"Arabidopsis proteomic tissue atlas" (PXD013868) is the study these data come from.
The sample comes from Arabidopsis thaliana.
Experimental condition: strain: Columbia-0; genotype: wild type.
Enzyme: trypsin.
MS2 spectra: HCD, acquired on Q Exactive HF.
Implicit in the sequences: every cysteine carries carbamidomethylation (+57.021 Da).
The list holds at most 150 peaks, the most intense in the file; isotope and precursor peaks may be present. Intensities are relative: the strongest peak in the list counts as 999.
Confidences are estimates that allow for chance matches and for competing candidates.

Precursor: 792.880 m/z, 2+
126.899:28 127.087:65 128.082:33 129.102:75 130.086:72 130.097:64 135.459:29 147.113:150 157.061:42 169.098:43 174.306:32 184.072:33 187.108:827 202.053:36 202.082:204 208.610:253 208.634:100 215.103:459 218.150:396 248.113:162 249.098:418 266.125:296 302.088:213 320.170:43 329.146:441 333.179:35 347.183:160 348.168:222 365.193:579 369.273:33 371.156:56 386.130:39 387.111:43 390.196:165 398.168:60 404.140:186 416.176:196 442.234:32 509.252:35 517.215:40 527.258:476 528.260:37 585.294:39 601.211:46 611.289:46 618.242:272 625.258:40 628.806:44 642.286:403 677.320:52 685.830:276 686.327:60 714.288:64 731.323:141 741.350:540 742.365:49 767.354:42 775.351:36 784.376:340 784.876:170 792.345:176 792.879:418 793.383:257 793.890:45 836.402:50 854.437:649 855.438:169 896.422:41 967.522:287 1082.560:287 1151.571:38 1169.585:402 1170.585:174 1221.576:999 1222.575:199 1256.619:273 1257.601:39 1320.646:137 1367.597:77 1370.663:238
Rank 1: DVNSSDIIVDHGDAK
ID confidence: almost certain, 99%
Modifications: none; Formula: C65H105N19O27; Backbone bonds with an ion: 13 of 14; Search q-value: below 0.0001; Observed mass: 1583.745 Da; Order not fixed by the main ion series: D1-V2
Labelled peaks: y1 +K = 147.113, y2 +A = 218.150, y3 +D = 333.179, y4 +G = 390.196, y5 +H = 527.258, y6 +D = 642.286, y7 +V = 741.350, y8 +I = 854.437, y9 +I = 967.522, y10 +D = 1082.560, y11 +S = 1169.585, y11(2+) = 585.294, y12 +S = 1256.619, y12(2+) = 628.806, y13 +N = 1370.663, y13(2+) = 685.830, b2 +DV = 215.103, b3 +N = 329.146, b4 +S = 416.176, b6 +SD = 618.242, b7 +I = 731.323, b13 = 1367.597, y1-H2O = 129.102, y1-NH3 = 130.086, y5-H2O = 509.252, y6-NH3 = 625.258, y11-H2O = 1151.571, y13-NH3(2+) = 677.320, b4-H2O = 398.168, b6-NH3 = 601.211, b7-NH3 = 714.288, a2 = 187.108, prec-NH3(2+) = 784.376, prec(2+) = 792.879, internal-NS-H2O = 184.072, internal-NS = 202.082, internal-NSSD = 404.140, y5 isotope = 528.260, y13(2+) isotope = 686.327, prec-NH3(2+) isotope = 784.876, prec(2+) isotope = 793.383, prec(2+) 2nd isotope = 793.890, y8 isotope = 855.438, y11 isotope = 1170.585